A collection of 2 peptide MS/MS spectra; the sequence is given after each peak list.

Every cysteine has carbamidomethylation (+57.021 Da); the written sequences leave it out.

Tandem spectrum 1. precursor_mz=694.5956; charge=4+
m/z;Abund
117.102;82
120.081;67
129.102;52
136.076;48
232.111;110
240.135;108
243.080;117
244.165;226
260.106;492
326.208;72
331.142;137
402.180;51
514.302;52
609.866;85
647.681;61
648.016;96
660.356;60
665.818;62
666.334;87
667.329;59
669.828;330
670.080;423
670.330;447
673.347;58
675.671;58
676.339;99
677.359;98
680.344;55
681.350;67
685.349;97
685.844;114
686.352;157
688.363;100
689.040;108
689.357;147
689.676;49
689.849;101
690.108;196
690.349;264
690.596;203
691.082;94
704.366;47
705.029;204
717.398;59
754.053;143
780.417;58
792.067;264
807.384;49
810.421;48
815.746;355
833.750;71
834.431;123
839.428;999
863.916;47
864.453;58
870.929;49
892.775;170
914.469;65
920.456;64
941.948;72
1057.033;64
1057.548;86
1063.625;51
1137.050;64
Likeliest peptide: VCAANFGDICHAVGQEATEKFLIPK, probability 0.90
Mass error: +0.5 ppm
Fragment ions: 120.081 [immonium F]; 129.102 [y1-H2O]; 232.111 [a2]; 244.165 [y2]; 260.106 [b2]; 331.142 [b3]; 402.180 [b4]; 647.681 [y17 3+]; 648.016 [y17 3+ 13C]; 669.828 [y24 4+]; 670.080 [y24 4+ 13C]; 670.330 [y24 4+ 13C2]; 705.029 [y19 3+]; 754.053 [y20 3+]; 792.067 [y21 3+]; 815.746 [y22 3+]; 839.428 [y23 3+]; 892.775 [y24 3+]; 914.469 [y16 2+]; 1057.033 [y19 2+]

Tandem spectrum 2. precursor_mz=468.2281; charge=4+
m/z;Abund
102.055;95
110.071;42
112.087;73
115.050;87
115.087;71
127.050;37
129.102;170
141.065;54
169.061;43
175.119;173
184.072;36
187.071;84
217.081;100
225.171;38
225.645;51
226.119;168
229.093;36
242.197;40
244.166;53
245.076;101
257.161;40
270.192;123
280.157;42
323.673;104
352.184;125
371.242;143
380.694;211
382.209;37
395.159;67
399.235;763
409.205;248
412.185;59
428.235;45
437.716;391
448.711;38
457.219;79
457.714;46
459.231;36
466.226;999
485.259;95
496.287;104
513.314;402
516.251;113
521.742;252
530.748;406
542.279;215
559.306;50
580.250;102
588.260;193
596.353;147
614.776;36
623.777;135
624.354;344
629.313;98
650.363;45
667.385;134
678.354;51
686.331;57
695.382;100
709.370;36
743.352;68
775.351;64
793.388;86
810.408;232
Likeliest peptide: RLEPQADEGGGGGSGGGGRR, probability 0.99
Mass error: -0.2 ppm
Fragment ions: 102.055 [immonium E]; 112.087 [immonium R-NH3]; 115.050 [internal-GG]; 175.119 [y1]; 187.071 [internal-AD]; 217.081 [internal-DE-CO]; 226.119 [internal-PQ]; 229.093 [internal-GGGG]; 242.197 [a2]; 245.076 [internal-DE]; 270.192 [b2]; 280.157 [y6 2+]; 323.673 [y7 2+]; 352.184 [y8 2+]; 371.242 [a3]; 380.694 [y9 2+]; 382.209 [b3-NH3]; 399.235 [b3]; 409.205 [y10 2+]; 412.185 [internal-PQAD]; 428.235 [y4-NH3]; 437.716 [y11 2+]; 457.219 [y12-H2O 2+]; 457.714 [y12-NH3 2+]; 466.226 [y12 2+]; 485.259 [y5-NH3]; 496.287 [b4]; 521.742 [y13-H2O 2+]; 530.748 [y13 2+]; 542.279 [y6-NH3]; 559.306 [y6]; 588.260 [y14 2+]; 614.776 [y15-H2O 2+]; 623.777 [y15 2+]; 629.313 [y7-NH3]; 667.385 [a6]; 678.354 [b6-NH3]; 686.331 [y8-NH3]; 695.382 [b6]; 743.352 [y9-NH3]; 793.388 [b7-NH3]; 810.408 [b7]

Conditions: For these spectra the fragmentation method was HCD. The peptides are synthetic standards.